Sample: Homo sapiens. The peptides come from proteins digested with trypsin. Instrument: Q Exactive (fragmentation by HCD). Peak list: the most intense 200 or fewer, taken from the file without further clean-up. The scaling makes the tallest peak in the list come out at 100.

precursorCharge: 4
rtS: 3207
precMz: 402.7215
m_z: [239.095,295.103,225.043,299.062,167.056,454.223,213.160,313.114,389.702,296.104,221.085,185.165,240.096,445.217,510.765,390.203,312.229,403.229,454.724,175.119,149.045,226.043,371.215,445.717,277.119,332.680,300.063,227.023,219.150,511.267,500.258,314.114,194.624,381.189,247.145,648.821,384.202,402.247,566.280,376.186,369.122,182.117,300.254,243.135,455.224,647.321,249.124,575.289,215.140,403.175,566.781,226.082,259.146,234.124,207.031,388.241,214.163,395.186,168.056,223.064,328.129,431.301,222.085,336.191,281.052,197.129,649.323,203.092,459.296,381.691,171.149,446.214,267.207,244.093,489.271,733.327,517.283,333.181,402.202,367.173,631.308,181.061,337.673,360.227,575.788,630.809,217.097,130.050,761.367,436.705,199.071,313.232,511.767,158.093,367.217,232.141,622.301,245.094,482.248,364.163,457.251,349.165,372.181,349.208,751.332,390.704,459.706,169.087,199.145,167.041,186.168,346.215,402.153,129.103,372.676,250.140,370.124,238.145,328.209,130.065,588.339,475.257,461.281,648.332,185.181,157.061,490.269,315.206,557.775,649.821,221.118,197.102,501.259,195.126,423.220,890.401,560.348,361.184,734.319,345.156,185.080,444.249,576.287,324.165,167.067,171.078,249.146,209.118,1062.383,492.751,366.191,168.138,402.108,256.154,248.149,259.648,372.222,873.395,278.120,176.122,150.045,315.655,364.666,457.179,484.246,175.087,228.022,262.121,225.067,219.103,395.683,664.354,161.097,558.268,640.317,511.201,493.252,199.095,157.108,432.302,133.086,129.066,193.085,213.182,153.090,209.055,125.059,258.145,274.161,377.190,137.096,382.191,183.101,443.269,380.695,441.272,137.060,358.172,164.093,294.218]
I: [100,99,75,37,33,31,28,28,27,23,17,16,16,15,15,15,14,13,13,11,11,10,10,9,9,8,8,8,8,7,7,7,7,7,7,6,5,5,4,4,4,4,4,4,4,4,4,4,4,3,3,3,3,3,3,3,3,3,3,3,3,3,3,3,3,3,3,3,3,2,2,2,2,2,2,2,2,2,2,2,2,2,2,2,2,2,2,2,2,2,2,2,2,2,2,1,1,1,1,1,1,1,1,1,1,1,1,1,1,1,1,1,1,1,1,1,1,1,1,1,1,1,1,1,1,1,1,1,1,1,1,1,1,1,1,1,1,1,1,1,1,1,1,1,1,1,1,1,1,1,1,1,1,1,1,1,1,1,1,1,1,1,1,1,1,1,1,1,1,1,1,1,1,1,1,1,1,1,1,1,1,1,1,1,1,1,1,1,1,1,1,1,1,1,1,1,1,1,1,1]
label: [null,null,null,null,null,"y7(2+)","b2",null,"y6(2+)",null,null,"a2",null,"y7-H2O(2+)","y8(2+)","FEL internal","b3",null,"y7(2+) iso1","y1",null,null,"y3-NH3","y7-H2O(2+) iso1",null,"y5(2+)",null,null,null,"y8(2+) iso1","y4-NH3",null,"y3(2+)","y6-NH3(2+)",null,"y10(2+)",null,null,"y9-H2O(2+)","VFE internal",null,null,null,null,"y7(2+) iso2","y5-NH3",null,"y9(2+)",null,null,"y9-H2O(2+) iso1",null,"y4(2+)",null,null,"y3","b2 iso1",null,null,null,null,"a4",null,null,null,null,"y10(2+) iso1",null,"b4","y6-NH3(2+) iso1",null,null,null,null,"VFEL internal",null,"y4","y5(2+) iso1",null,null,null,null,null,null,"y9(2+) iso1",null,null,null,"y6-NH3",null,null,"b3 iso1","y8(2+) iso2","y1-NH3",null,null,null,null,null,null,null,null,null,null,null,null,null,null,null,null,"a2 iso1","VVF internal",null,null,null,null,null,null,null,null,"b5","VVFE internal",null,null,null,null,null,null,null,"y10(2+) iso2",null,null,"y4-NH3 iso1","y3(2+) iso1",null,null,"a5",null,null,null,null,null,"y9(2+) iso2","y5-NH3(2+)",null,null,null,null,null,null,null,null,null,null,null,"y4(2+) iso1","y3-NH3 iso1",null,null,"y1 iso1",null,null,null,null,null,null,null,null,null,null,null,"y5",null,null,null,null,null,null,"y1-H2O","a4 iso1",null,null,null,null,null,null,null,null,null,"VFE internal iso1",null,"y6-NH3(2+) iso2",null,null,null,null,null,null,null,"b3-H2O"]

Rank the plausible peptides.
LVVFELENFQ(deam)GRR - high